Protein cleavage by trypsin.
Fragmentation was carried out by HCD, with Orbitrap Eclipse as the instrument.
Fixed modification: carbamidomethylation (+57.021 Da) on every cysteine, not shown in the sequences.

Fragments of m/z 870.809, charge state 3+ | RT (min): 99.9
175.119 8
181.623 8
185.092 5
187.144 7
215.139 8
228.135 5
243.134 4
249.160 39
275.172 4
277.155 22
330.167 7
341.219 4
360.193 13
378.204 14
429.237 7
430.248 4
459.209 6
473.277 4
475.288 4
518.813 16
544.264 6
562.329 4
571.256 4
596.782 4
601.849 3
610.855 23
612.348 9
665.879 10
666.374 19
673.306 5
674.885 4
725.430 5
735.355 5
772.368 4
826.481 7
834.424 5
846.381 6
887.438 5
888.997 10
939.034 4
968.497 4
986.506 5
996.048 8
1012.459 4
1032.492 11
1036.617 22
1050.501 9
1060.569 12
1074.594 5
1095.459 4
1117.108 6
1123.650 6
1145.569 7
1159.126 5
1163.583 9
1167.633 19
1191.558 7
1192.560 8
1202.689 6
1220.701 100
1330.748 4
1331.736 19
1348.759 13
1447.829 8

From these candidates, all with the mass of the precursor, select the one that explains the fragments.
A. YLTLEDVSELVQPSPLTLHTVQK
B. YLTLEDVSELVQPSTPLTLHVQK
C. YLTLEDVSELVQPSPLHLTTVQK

YLTLEDVSELVQPSPLTLHTVQK, option A.

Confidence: 0.99
Assigned peaks:
m/z 1220.701: y11
m/z 249.160: a2
m/z 610.855: y11++
m/z 1036.617: y9
m/z 277.155: b2
m/z 1331.736: y12-NH3
m/z 666.374: y12-NH3++
m/z 1167.633: y21++
m/z 518.813: y9++
m/z 378.204: b3
m/z 360.193: b3-H2O
m/z 1348.759: y12
m/z 1060.569: y19++
m/z 1032.492: b9-H2O
m/z 665.879: y12-H2O++
m/z 888.997: y16++
m/z 612.348: y5
m/z 1163.583: b10
m/z 1050.501: b9
m/z 215.139: int. LT
m/z 996.048: y18++
m/z 1447.829: y13
m/z 330.167: int. SEL
m/z 429.237: int. VSEL
m/z 1145.569: b10-H2O
m/z 187.144: int. LT-CO
m/z 826.481: y7
m/z 1202.689: y11-H2O
m/z 1123.650: y10
m/z 459.209: int. TLED
m/z 1117.108: y20++
m/z 834.424: b7
m/z 725.430: y6
m/z 1159.126: y21-NH3++
m/z 228.135: int. VQ
m/z 185.092: int. PS
m/z 735.355: b6
m/z 1330.748: y12-H2O
m/z 473.277: b4-H2O
m/z 243.134: int. LE
m/z 275.172: y2
m/z 562.329: y10++
m/z 341.219: int. LVQ
m/z 475.288: y4
m/z 674.885: y12++
m/z 601.849: y11-H2O++